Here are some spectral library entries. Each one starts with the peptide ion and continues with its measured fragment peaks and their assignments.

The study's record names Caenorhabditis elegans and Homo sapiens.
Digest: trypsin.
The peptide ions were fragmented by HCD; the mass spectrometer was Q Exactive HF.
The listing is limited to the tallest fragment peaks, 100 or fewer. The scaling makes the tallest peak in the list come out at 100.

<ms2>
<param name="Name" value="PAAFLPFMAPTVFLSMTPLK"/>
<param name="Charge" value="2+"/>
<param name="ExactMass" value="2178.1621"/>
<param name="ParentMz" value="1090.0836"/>
<mass_to_charge>169.097 175.118 181.096 183.148 186.124 186.756 199.072 201.124 211.144 217.132 219.113 229.118 240.134 245.128 271.139 290.149 303.635 303.678 316.164 325.223 332.192 353.219 357.248 358.102 358.212 359.207 360.121 375.236 376.168 387.201 408.151 429.251 447.206 458.295 472.290 487.213 500.287 505.169 521.225 535.693 600.307 615.212 676.370 687.277 726.364 744.372 762.354 807.350 875.442 891.433 920.450 936.530 956.465 1233.675 1304.730 1305.715 1323.636 1434.766 1435.750 1661.880 1679.876</mass_to_charge>
<i>41 9 6 9 5 4 3 5 11 8 7 8 100 14 3 4 20 7 8 4 5 7 12 5 4 56 7 3 10 77 4 5 10 8 25 6 20 10 4 3 4 4 8 5 6 6 4 6 5 5 8 6 5 24 8 7 4 9 17 4 50</i>
<label>"b2" "" "" "LP-CO internal" "" "" "" "TV internal" "LP internal" "PF-CO internal" "AF internal" "" "b3" "PF internal" "" "AAF internal" "" "" "" "" "" "" "y3" "" "FLP internal" "a4" "" "" "PFM internal" "b4" "" "AFLP internal" "PFMA internal" "y4" "a5" "" "b5" "" "" "" "" "" "y6" "" "" "" "" "" "b8" "" "" "y8" "" "y11" "y12" "" "" "" "y13" "y15-H2O" "y15"</label>
</ms2>
Est. probability: 99%

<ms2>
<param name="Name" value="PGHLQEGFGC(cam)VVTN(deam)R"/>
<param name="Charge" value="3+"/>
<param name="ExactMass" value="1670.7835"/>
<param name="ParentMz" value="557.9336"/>
<mass_to_charge>116.016 119.823 120.081 127.087 129.067 129.102 130.086 131.118 133.043 136.076 138.066 140.791 144.454 147.112 157.133 158.092 171.149 175.119 177.100 178.133 183.113 183.149 185.165 186.088 186.124 187.107 197.128 201.123 211.144 213.160 214.085 215.139 223.155 227.101 231.115 242.149 245.077 251.150 257.160 258.144 260.195 273.119 276.154 290.145 292.141 299.171 303.629 303.672 304.166 357.239 374.170 377.204 380.194 391.193 405.224 437.211 487.256 490.260 511.231 527.261 533.282 555.247 574.270 589.326 596.317 624.316 654.027 657.352 661.307 687.369 688.269 719.349 732.342 737.399 749.367 786.440 806.378 815.384 863.453 947.329 962.453 975.326 976.530</mass_to_charge>
<i>9 6 100 7 6 61 31 6 22 22 7 6 7 47 6 13 8 58 7 13 6 19 18 9 12 9 10 10 8 7 9 7 90 12 7 8 9 57 8 16 12 7 9 25 8 8 20 12 7 7 13 25 10 29 8 7 6 40 14 6 6 7 10 21 9 17 7 8 9 16 16 14 22 8 8 8 11 15 21 8 10 10 13</i>
<label>"" "" "imm(F)" "a2" "" "" "" "" "imm(C(cam))" "" "" "" "" "" "" "y1-NH3" "" "y1" "" "" "" "" "" "" "" "" "" "" "" "" "" "" "" "" "" "" "" "" "" "" "" "y2-NH3" "" "y2" "b3" "" "" "" "" "" "y3-NH3" "" "" "y3" "b4" "" "" "y4" "" "" "b5" "" "" "y5" "" "" "" "" "" "" "" "b7" "y6-NH3" "" "y6" "" "y7" "" "" "" "" "" ""</label>
</ms2>
Est. probability: 99%